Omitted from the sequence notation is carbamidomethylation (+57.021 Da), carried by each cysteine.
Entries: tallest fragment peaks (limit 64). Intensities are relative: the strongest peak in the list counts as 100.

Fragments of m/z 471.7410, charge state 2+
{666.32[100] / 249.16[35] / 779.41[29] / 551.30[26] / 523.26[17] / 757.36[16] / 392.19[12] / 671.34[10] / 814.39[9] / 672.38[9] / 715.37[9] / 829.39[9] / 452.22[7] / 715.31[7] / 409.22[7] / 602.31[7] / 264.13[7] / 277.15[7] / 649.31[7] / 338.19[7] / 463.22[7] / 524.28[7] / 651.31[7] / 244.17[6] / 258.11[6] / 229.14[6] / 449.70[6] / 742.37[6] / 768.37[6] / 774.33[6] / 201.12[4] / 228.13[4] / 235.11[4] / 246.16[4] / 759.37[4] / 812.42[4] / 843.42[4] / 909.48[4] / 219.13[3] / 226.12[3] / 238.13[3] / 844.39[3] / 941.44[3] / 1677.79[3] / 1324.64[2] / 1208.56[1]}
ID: YLDAAYAR
Probability correct: 99%
Formula: C43H63N11O13
Explained intensity: 53%
Backbone bonds with an ion: 7 of 7
Measured neutral mass: 941.467 Da
Stretches of unproven order: none
Annotation: 246.16 (y2) | 249.16 (a2) | 258.11 (internal DAA) | 277.15 (b2) | 392.19 (b3) | 409.22 (y3) | 463.22 (b4) | 551.30 (y5) | 666.32 (y6) | 768.37 (b7) | 779.41 (y7)

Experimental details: Sample: Oncorhynchus mykiss. Recorded for this sample: material: posterior intestinal mucosa; treatment: Yersinia ruckeri biotype 2 (A7959-11) bath exposure; time: 3 days post exposure; extract: FASP tryptic digest. Proteins were digested with trypsin. Instrument of acquisition: TripleTOF 5600.